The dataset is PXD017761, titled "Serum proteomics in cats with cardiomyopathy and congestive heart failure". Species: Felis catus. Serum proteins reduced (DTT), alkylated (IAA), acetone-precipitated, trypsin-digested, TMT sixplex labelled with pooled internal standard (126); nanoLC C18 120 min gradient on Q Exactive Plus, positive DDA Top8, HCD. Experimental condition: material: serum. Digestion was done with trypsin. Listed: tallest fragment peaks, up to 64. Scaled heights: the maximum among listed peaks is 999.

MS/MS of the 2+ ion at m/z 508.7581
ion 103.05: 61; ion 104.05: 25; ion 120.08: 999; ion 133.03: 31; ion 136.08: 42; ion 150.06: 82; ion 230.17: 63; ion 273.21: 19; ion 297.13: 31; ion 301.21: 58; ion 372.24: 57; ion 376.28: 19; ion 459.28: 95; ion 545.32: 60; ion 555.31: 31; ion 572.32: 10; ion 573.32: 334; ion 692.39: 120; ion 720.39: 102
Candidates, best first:
1. [+229.1629]-AASNFFM [99%]
Modified residues: a TMT 6/10/11-plex tag on the N-terminus
Monoisotopic mass: 1015.5000 Da
Precursor mass error: +1.6 ppm
Share of listed intensity explained: 93%
Cleavages seen: 6 of 6
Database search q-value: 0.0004
Protein's organism: Felis catus
Fragment annotation: 104.05: imm M, 120.08: imm F, 150.06: y1, 230.17: cleaved tag, 273.21: a1, 297.13: y2, 301.21: b1, 372.24: b2, 459.28: b3, 545.32: a4, 555.31: b4-H2O, 573.32: b4, 692.39: a5, 720.39: b5